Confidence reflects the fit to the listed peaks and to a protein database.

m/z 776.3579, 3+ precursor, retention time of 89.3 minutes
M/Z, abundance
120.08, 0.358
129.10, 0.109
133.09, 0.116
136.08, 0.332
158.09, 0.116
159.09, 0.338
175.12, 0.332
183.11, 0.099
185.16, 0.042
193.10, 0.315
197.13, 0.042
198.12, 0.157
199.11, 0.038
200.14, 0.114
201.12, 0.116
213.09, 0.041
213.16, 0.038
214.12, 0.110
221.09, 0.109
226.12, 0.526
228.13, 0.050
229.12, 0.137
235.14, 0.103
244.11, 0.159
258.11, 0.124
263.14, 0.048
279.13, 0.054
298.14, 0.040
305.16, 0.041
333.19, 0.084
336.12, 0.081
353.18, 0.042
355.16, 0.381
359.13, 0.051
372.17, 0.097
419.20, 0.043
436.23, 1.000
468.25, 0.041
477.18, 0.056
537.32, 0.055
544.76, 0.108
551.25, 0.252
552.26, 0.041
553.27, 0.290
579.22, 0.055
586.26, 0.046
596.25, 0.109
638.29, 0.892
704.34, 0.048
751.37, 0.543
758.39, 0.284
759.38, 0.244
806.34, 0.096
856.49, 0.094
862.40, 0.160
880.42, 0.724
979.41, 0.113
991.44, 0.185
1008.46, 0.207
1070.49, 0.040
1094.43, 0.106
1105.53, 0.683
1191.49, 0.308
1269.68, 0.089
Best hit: GYDGWQVLDSTPQEISDGGFR (very high, 99%)
Error: +0.7 ppm
Cleavages seen: 10 of 20
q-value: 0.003
Taxon: Mus musculus
Stretches of unproven order: G1-Y2, G4-W5, Q6-V7, L8-T11, P12-Q13, S16-D17, G18-F20
Labelled peaks: 120.08 is immonium F; 136.08 is immonium Y; 158.09 is y(1)-NH3+; 159.09 is immonium W; 175.12 is y(1)+; 183.11 is internal IS-H2O; 185.16 is internal VL-CO; 193.10 is a(2)+; 198.12 is internal PQ-CO; 199.11 is internal TP; 200.14 is internal QV-CO; 201.12 is internal IS; 213.16 is internal VL; 221.09 is b(2)+; 226.12 is internal PQ; 228.13 is internal QV; 229.12 is internal LD; 244.11 is internal GW; 258.11 is internal QE; 305.16 is y(2)-NH3+; 336.12 is b(3)+; 355.16 is internal PQE; 359.13 is internal DGW; 372.17 is internal GWQ; 419.20 is y(4)-NH3+; 436.23 is y(4)+; 468.25 is internal PQEI; 544.76 is y(10)-NH3++; 553.27 is y(10)++; 579.22 is b(5)+; 638.29 is y(6)+; 751.37 is y(7)+; 806.34 is b(7)+; 862.40 is y(8)-H2O+; 880.42 is y(8)+; 1105.53 is y(10)+

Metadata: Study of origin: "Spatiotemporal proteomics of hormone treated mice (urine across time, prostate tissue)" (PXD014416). Species: Mus musculus. The sample: material: prostate; treatment: untreated; time: 8 weeks. The digest was prepared with trypsin. Acquired on Q Exactive with HCD.